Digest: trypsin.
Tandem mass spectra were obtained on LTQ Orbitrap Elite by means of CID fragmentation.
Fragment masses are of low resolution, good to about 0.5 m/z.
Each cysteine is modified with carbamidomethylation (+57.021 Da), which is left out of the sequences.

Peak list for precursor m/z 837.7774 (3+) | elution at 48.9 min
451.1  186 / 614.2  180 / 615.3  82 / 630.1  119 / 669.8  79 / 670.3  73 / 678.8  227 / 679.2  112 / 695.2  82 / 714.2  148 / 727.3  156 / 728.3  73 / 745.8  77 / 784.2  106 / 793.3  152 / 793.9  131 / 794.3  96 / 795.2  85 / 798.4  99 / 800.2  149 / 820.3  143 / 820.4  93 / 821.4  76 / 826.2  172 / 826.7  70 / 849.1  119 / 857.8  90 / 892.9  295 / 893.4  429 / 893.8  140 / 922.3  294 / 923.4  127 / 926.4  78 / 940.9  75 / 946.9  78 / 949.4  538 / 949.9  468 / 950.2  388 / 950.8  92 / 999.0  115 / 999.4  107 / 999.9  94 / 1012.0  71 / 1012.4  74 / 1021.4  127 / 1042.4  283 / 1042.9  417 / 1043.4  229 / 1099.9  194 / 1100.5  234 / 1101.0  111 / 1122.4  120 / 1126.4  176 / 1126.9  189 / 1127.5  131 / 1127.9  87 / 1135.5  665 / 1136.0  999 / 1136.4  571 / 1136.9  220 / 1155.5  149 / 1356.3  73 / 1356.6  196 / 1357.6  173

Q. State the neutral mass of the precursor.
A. 2510.310 Da, calculated as (m/z − 1.00728) × 3.

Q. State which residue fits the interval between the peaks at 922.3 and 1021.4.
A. A residue mass of 99.1, that of valine (V), matches the observed gap of 99.1.

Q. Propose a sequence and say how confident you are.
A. LKADSVIAQGTAPHTVGFVEAQGSK, probability 0.99

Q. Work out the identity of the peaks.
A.
y23(2+): 1136.0
y19(2+): 949.4
y18(2+): 893.4
y21(2+): 1042.9
y9: 922.3
y13(2+): 678.8
y13: 1356.6
y22(2+): 1099.9
b6: 614.2
y13 M+1: 1357.6
b7: 727.3
y16(2+): 793.3
b12: 1155.5
y24(3+): 800.2
y14(2+): 714.2
y10: 1021.4
y9 M+1: 923.4
y11: 1122.4
y12(2+): 630.1
y20(2+): 999.0
b8: 798.4
y17(2+): 857.8
b6 M+1: 615.3
b14(2+): 695.2
y13-H2O(2+): 669.8
b9: 926.4
b19(2+): 946.9
b15(2+): 745.8
b7 M+1: 728.3